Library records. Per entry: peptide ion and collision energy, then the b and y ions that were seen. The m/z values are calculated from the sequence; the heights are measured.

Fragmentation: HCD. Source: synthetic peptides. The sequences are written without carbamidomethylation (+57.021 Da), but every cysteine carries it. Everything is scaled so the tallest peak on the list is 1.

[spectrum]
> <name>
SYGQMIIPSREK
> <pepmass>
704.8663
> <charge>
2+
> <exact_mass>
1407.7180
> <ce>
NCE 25
Product m/z|Height|ion
251.103|0.130|b2
436.183|0.130|b4
551.308|0.043|y9++
567.223|0.130|b5
579.819|0.261|y10++
616.341|1.000|y5
680.307|0.174|b6
729.425|0.478|y6
793.391|0.130|b7
842.509|0.348|y7
973.550|0.261|y8
1158.630|0.087|y10

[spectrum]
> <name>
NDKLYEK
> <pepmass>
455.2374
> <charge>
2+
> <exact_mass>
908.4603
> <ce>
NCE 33
Product m/z|Height|ion
147.113|1.000|y1
230.077|0.170|b2
276.155|0.400|y2
340.703|0.160|y5++
358.172|0.140|b3
398.216|0.340|y6++
439.219|0.760|y3
471.256|0.350|b4
552.303|0.860|y4
634.320|0.170|b5
680.398|0.590|y5
763.362|0.070|b6
795.425|0.530|y6

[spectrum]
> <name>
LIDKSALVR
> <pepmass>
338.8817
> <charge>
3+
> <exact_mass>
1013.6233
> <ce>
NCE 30
Product m/z|Height|ion
175.119|0.260|y1
274.187|0.140|y2
337.221|0.170|y6++
387.271|0.180|y3
394.735|0.230|y7++
451.277|0.070|y8++
458.309|0.270|y4
545.341|1.000|y5
673.436|0.160|y6
788.462|0.320|y7

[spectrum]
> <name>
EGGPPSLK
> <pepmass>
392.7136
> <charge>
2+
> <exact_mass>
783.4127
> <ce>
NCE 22
Product m/z|Height|ion
147.113|0.270|y1
187.071|0.020|b2
260.197|0.140|y2
271.171|0.640|y5++
299.682|0.430|y6++
328.192|0.060|y7++
347.229|0.650|y3
444.282|1.000|y4
541.334|0.200|y5
598.356|0.200|y6
655.377|0.080|y7

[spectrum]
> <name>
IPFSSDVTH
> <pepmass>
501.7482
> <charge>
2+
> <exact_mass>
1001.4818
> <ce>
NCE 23
Product m/z|Height|ion
156.077|0.070|y1
211.144|0.090|b2
257.124|0.020|y2
356.193|0.010|y3
358.213|0.020|b3
396.680|0.030|y7++
445.206|1.000|y8++
558.252|0.060|y5
645.284|0.100|y6
647.304|0.020|b6
792.352|0.190|y7
847.420|0.030|b8
889.405|0.120|y8

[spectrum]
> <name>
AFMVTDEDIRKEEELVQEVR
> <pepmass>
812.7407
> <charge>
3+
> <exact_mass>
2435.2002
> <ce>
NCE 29
Product m/z|Height|ion
175.119|0.010|y1
219.113|0.390|b2
274.187|0.100|y2
350.153|0.260|b3
449.222|0.040|b4
531.289|0.010|y4
550.269|0.020|b5
630.357|0.030|y5
707.886|0.030|y11++
718.348|0.010|b12++
743.441|0.040|y6
764.428|0.200|y12++
782.869|0.010|b13++
821.942|0.050|y13++
872.484|0.030|y7
886.463|0.160|y14++
943.976|0.230|y15++
994.500|1.000|y16++
1001.526|0.030|y8
1044.034|0.600|y17++
1082.017|0.010|b18++
1109.555|0.540|y18++

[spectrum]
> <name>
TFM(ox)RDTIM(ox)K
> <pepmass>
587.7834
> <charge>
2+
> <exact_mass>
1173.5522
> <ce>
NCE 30
Product m/z|Height|ion
147.113|0.790|y1
249.123|0.230|b2
294.148|1.000|y2
384.671|0.050|b6++
407.232|0.090|y3
441.213|0.050|b7++
463.725|0.060|y7++
508.280|0.240|y4
537.260|0.160|y8++
552.260|0.030|b4
667.287|0.390|b5
768.334|0.410|b6
779.408|0.050|y6
881.419|1.000|b7
926.443|0.170|y7
1028.454|0.430|b8

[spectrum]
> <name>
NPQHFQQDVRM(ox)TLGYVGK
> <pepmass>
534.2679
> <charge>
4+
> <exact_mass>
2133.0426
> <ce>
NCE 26
Product m/z|Height|ion
147.113|0.125|y1
204.134|0.188|y2
212.103|0.021|b2
262.147|0.021|y5++
303.203|0.146|y3
376.677|0.021|b6++
466.266|0.083|y4
477.220|0.062|b4
498.220|0.062|b8++
504.261|0.021|y13+++
520.781|0.104|y9++
523.287|1.000|y5
553.284|0.062|y14+++
570.316|0.625|y10++
598.970|0.146|y15+++
624.289|0.021|b5
627.829|0.333|y11++
641.656|0.062|y16+++
674.007|0.583|y17+++
691.858|0.375|y12++
749.846|0.042|b12++
752.347|0.021|b6
755.888|0.083|y13++
829.422|0.021|y14++
834.899|0.042|b14++
916.431|0.062|b15++

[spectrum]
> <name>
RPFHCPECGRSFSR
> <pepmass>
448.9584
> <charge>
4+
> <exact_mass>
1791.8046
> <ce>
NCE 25
Product m/z|Height|ion
175.119|0.020|y1
254.161|0.020|b2
269.648|0.100|b4++
349.663|0.170|b5++
365.838|0.100|y9+++
401.230|0.100|b3
419.182|0.110|y10+++
435.206|0.070|y7++
462.711|0.020|b7++
464.868|0.020|y11+++
496.251|0.020|y4
499.727|0.050|y8++
513.891|0.010|y12+++
538.288|0.220|b4
540.238|0.020|b13+++
546.242|0.030|y13+++
548.254|1.000|y9++
628.269|0.230|y10++
698.319|0.030|b5

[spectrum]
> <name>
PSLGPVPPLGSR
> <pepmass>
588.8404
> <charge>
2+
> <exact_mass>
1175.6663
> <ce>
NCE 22
Product m/z|Height|ion
185.092|0.220|b2
298.176|0.230|b3
313.685|0.020|y6++
319.172|0.010|y3
355.198|0.390|b4
411.745|0.080|y8++
440.256|0.060|y9++
496.798|0.250|y10++
529.309|0.040|y5
540.314|0.050|y11++
551.319|0.500|b6
626.362|1.000|y6
648.372|0.020|b7
725.430|0.030|y7
822.483|0.770|y8
858.508|0.040|b9
879.505|0.690|y9
992.589|0.230|y10
1079.621|0.120|y11